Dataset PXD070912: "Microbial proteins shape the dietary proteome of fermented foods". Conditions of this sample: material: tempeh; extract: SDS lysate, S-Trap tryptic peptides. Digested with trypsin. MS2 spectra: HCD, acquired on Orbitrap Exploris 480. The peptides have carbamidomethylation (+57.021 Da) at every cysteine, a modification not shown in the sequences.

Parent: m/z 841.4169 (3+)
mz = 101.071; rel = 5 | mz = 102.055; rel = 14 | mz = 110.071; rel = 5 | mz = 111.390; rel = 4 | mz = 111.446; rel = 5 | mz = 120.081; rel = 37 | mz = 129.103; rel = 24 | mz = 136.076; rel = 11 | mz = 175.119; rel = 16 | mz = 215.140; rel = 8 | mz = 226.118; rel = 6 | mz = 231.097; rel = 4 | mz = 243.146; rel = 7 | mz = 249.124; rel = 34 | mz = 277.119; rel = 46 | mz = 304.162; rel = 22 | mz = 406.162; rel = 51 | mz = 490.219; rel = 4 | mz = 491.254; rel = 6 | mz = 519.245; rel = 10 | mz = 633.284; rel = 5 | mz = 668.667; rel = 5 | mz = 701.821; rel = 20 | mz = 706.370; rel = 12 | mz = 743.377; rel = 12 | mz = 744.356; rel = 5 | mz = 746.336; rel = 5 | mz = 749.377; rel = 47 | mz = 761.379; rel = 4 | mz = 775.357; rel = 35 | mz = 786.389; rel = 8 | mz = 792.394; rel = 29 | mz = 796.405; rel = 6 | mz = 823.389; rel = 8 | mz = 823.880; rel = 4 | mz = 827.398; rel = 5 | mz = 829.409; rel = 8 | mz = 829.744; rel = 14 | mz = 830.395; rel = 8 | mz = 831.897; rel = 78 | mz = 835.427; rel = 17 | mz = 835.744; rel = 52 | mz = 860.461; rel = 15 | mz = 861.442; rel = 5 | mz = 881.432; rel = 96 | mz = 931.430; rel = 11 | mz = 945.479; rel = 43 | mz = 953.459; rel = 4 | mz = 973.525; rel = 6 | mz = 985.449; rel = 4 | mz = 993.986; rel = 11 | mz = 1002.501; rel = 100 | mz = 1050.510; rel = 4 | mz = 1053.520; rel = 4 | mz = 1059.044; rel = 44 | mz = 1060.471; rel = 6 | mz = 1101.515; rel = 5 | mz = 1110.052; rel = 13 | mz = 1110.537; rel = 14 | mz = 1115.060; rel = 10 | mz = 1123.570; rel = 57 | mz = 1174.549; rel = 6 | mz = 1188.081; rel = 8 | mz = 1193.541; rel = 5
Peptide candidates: {"FEEINKVLFGREEGQQQGEER": 0.99}
Molecular formula: C108H168N32O38 | Calculated mass: 2521.2197 Da | Mass error: +3.6 ppm | Explained intensity: 86% | Measured neutral mass: 2521.229 Da
Peak assignments: 101.071 [imm(Q)]; 102.055 [imm(E)]; 120.081 [imm(F)]; 175.119 [y1]; 243.146 [internal NK]; 249.124 [a2]; 277.119 [b2]; 304.162 [y2]; 406.162 [b3]; 490.219 [y4]; 491.254 [a4]; 519.245 [b4]; 633.284 [b5]; 701.821 [y12++]; 743.377 [b6-H2O]; 744.356 [b6-NH3]; 746.336 [y6]; 749.377 [y19+++]; 761.379 [b6]; 775.357 [y13++]; 792.394 [y20+++]; 796.405 [b13++]; 823.389 [y14-NH3++]; 831.897 [y14++]; 835.427 [prec-H2O+++]; 835.744 [prec-NH3+++]; 860.461 [b7]; 881.432 [y15++]; 931.430 [y8]; 945.479 [y16++]; 973.525 [b8]; 993.986 [y17-NH3++]; 1002.501 [y17++]; 1050.510 [y18-NH3++]; 1059.044 [y18++]; 1060.471 [y9]; 1101.515 [b19-NH3++]; 1110.052 [b19++]; 1115.060 [y19-NH3++]; 1123.570 [y19++]; 1174.549 [b20++]; 1188.081 [y20++]